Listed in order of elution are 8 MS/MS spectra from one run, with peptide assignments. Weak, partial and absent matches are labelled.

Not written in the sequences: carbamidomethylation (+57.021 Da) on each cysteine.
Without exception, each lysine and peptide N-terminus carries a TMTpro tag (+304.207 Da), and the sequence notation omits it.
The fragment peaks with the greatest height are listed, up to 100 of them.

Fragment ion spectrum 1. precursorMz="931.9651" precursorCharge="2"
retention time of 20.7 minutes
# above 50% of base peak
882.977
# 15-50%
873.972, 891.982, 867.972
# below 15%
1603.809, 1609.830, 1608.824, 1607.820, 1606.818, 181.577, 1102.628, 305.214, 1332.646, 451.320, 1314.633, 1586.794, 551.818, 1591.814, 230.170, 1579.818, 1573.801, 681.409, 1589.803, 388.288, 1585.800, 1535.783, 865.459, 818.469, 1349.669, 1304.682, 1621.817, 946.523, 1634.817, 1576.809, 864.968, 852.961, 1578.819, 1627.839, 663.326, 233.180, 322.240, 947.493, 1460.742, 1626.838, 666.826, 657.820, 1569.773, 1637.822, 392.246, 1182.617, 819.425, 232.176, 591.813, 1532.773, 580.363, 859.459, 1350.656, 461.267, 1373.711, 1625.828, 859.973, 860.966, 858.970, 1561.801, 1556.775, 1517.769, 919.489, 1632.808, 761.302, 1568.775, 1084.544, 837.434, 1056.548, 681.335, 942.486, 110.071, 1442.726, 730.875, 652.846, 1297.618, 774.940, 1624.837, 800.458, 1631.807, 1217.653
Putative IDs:
  SS[+79.9663]SDRQHTEK | probable
Annotation:
110.07,imm(H)
305.21,intact tag
392.25,b1
451.32,y1
461.27,b2-H3PO4
551.82,y6++
580.36,y2
652.85,y8++
657.82,b9-H3PO4++
663.33,b4-H3PO4
681.41,y3
761.30,b4
800.46,y4-H2O
818.47,y4
819.43,b5-H3PO4
882.98,p-H3PO4++
946.52,y5
947.49,b6-H3PO4
1084.54,b7-H3PO4
1102.63,y6
1217.65,y7
1304.68,y8
1314.63,b9-H3PO4
1373.71,y9-H3PO4

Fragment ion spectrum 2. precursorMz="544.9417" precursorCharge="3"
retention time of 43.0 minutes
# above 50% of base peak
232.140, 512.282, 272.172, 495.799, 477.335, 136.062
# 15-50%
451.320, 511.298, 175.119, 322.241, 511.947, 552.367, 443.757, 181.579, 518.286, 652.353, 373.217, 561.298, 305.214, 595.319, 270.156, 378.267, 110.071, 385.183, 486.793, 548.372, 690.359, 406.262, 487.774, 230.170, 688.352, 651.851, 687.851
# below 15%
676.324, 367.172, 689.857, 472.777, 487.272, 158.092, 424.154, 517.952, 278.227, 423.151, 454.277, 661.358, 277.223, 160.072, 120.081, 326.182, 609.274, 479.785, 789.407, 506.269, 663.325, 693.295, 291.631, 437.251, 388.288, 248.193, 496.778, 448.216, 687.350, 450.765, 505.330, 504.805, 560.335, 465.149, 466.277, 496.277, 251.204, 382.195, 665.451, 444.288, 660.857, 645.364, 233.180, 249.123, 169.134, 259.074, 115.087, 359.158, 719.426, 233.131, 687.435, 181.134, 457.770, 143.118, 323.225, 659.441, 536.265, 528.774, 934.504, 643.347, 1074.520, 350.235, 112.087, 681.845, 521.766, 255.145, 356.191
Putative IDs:
  RSNT[+79.9663]LDITDGR selected as M+1 | probable
Annotation:
112.09,imm(R-NH3)
158.09,y1-NH3
175.12,y1
232.14,y2
305.21,intact tag
373.22,b4-H3PO4++
448.22,y4
487.27,b6-H3PO4++
487.77,b6-H3PO4++ isotope
511.95,p-H3PO4+++
512.28,p-H3PO4+++ isotope
536.27,b6++
561.30,y5
645.36,b3-NH3
651.85,b9-H3PO4++
652.35,b9-H3PO4++ isotope
676.32,y6
789.41,y7

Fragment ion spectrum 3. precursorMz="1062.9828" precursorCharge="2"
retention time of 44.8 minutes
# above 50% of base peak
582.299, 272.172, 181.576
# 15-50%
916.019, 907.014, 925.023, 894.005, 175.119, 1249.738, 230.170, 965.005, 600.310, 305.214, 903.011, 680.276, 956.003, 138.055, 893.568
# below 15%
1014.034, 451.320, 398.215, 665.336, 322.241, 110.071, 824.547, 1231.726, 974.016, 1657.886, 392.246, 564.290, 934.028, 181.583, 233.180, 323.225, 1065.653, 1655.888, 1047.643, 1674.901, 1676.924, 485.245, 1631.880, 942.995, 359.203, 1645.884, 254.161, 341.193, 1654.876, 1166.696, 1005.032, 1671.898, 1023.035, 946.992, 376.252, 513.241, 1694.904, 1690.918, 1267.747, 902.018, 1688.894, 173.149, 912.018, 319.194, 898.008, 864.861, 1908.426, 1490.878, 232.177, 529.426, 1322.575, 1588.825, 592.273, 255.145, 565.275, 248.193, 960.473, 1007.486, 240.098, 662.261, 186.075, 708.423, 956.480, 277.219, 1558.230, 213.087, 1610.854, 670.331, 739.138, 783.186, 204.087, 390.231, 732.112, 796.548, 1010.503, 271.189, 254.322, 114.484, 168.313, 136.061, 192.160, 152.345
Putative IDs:
  SKS[+79.9663]ATTT[+79.9663]PSGS[+79.9663]PR | favoured
  SKSAT[+79.9663]TT[+79.9663]PSGS[+79.9663]PR | outside chance
  SKSATT[+79.9663]T[+79.9663]PSGS[+79.9663]PR | outside chance
Annotation under the best match:
175.12,y1
254.16,y2-H2O
255.15,y2-NH3
272.17,y2
305.21,intact tag
341.19,y3-H3PO4
392.25,b1
398.22,y4-H3PO4
485.25,y5-H3PO4
582.30,y6-H3PO4
662.26,y6-H2O
680.28,y6
796.55,a2
824.55,b2
893.57,b3-H3PO4
1065.65,b5-H3PO4
1166.70,b6-H3PO4
1588.83,b10-H3PO4

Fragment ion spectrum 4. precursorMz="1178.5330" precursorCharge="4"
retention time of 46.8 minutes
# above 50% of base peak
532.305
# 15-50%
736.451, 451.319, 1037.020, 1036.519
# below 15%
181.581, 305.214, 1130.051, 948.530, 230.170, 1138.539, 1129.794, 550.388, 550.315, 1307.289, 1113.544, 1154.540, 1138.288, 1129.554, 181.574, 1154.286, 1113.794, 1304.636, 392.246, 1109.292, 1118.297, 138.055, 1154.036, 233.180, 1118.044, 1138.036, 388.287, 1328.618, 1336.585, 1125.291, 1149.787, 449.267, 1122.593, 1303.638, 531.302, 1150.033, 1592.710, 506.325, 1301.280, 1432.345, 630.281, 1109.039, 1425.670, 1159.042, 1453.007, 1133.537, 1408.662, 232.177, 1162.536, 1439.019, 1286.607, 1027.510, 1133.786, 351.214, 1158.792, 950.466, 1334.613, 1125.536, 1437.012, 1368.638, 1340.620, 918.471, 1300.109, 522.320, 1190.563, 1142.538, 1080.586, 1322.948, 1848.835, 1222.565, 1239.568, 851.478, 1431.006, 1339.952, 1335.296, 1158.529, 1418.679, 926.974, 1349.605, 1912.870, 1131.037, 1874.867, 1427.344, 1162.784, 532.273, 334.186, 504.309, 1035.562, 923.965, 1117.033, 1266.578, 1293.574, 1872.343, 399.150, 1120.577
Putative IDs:
  SGT[+79.9663]PPRPGSVTNM[+15.9949]QADECTAT[+79.9663]PQRQSHSESSPDGEVK selected as M+1 | uncertain
  SGT[+79.9663]PPRPGS[+79.9663]VTNM[+15.9949]QADECTATPQRQSHSESSPDGEVK selected as M+1 | outside chance
  SGTPPRPGS[+79.9663]VTNM[+15.9949]QADECTAT[+79.9663]PQRQSHSESSPDGEVK selected as M+1 | outside chance
Annotation under the best match:
305.21,intact tag
351.21,PPR internal
392.25,b1
399.15,PDGE internal
449.27,b2
451.32,y1
532.31,b3-H3PO4
550.39,y2
630.28,b3
736.45,y4
851.48,y5
923.97,y14++
948.53,y6
1027.51,y16-H2O++
1035.56,y7
1036.52,y16++
1037.02,y16++ isotope
1122.59,y8
1154.04,y18-NH3++
1154.54,y18-NH3++ isotope
1162.54,y18++
1303.64,b10-NH3
1304.64,b10-NH3 isotope

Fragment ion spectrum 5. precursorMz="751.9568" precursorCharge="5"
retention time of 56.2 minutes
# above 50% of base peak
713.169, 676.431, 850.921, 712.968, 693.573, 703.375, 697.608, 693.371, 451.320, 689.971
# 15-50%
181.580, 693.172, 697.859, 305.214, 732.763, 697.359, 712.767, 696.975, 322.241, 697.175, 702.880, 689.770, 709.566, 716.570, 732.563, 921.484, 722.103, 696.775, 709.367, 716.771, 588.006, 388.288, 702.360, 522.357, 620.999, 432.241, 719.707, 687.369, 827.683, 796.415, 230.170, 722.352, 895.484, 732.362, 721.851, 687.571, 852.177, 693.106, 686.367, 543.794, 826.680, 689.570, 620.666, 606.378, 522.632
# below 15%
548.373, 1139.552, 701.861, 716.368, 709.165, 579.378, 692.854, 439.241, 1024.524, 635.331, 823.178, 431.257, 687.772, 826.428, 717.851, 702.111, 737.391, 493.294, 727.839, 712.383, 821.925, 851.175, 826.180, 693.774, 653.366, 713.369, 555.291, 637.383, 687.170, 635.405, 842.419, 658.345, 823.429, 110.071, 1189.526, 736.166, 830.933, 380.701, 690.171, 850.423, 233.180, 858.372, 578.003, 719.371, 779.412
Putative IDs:
  TSLAEDSCLGRHS[+79.9663]PVPRPASRSS[+79.9663]S[+79.9663]PGAK | outside chance
  TSLAEDSCLGRHS[+79.9663]PVPRPASRS[+79.9663]SS[+79.9663]PGAK | outside chance
  TSLAEDSCLGRHS[+79.9663]PVPRPAS[+79.9663]RSSS[+79.9663]PGAK | outside chance
  TSLAEDS[+79.9663]CLGRHSPVPRPASRSS[+79.9663]S[+79.9663]PGAK | outside chance
Annotation under the best match:
110.07,imm(H)
305.21,intact tag
451.32,y1
493.29,b2
522.36,y2
579.38,y3
606.38,b3
676.43,y4
732.36,p-H3PO4^5
732.56,p-H3PO4^5 isotope
732.76,p-H3PO4^5 2nd isotope
850.92,b13-H3PO4++
921.48,b6

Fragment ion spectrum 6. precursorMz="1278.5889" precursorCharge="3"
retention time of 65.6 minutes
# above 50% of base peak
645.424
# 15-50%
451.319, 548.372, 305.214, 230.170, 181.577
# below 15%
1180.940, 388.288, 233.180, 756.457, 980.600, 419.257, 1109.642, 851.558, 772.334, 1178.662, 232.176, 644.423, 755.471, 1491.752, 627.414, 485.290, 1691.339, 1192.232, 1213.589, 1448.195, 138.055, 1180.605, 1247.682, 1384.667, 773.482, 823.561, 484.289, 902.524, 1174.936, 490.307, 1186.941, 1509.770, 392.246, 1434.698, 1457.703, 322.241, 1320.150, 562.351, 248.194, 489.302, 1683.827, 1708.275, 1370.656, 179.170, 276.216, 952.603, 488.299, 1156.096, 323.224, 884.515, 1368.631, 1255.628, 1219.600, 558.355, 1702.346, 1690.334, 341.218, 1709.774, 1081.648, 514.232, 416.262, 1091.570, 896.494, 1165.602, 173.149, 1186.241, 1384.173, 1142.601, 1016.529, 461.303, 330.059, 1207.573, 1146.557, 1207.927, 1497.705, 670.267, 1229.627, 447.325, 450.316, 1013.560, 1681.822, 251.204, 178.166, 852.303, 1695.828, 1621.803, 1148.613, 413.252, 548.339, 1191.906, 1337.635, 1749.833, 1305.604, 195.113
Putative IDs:
  NKEES[+79.9663]S[+79.9663]EDEEKES[+79.9663]EEEQPPK | probable
Annotation:
195.11,PP internal
305.21,intact tag
419.26,b1
451.32,y1
548.37,y2
562.35,KE internal
627.41,y3-H2O
645.42,y3
755.47,y4-H2O
756.46,y4-NH3
773.48,y4
823.56,a2
851.56,b2
884.52,y5-H2O
902.52,y5
952.60,a3
980.60,b3
1013.56,y6-H2O
1081.65,a4
1109.64,b4
1142.60,y7-H2O
1178.66,b5-H3PO4
1229.63,y8-H3PO4

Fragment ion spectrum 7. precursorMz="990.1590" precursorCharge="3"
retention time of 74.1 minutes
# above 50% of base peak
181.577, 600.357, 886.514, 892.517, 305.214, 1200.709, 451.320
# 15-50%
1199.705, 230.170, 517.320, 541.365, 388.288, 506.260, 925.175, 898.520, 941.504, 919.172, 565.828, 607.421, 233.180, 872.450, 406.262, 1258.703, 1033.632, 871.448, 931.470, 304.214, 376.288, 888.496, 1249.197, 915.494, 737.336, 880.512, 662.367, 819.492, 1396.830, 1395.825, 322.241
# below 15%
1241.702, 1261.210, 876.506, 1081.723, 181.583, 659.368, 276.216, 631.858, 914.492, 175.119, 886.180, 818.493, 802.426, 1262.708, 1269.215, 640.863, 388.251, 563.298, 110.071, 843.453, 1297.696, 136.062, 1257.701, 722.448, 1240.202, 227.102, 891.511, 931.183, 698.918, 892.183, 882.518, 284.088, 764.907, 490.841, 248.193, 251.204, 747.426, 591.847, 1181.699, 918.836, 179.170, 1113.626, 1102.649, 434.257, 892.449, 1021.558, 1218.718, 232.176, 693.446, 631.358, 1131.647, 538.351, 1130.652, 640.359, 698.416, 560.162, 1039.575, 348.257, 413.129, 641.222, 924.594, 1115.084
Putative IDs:
  TSS[+79.9663]KESS[+79.9663]PVPS[+79.9663]PTLDRK | outside chance
  TS[+79.9663]SKESS[+79.9663]PVPS[+79.9663]PTLDRK | outside chance
  TSSKES[+79.9663]S[+79.9663]PVPS[+79.9663]PTLDRK | outside chance
  TSS[+79.9663]KES[+79.9663]SPVPS[+79.9663]PTLDRK | outside chance
Annotation under the best match:
304.21,y2++
305.21,intact tag
406.26,b1
451.32,y1
517.32,y6++
600.36,y8-H3PO4++
607.42,y2
698.42,y10-H3PO4++
698.92,y10-H3PO4++ isotope
722.45,y3
1033.63,y6
1102.65,y7-H3PO4
1199.71,y8-H3PO4
1200.71,y8-H3PO4 isotope
1395.83,y10-H3PO4
1396.83,y10-H3PO4 isotope

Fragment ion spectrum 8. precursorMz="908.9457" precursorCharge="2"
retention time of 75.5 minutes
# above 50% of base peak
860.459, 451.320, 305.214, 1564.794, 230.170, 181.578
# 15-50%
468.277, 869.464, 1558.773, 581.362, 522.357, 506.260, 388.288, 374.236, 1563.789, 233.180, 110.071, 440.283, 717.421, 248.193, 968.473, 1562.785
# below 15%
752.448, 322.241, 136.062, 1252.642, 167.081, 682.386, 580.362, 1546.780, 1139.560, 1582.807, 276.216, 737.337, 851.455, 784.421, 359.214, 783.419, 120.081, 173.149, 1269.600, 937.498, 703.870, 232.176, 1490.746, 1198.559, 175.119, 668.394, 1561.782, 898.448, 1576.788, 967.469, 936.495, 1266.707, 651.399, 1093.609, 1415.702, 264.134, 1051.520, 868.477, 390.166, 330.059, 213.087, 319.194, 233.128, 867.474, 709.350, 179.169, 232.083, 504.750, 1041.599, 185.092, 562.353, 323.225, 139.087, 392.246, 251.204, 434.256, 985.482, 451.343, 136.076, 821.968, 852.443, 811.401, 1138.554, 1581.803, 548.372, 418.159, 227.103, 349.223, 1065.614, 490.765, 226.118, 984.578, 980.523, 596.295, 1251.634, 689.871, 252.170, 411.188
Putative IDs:
  YLSDS[+79.9663]DTEAK | secure
Annotation:
136.08,imm(Y)
305.21,intact tag
440.28,a1
451.32,y1
468.28,b1
522.36,y2
581.36,b2
651.40,y3
668.39,b3
752.45,y4
783.42,b4
784.42,b4 isotope
852.44,b5-H3PO4
867.47,y5
868.48,y5 isotope
936.50,y6-H3PO4
967.47,b6-H3PO4
1051.52,y7-H3PO4
1138.55,y8-H3PO4
1251.63,y9-H3PO4

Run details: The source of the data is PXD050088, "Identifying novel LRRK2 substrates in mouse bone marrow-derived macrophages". This one is from Mus musculus. The peptides result from digestion with trypsin. Note that the data were acquired on Orbitrap Eclipse with HCD fragmentation.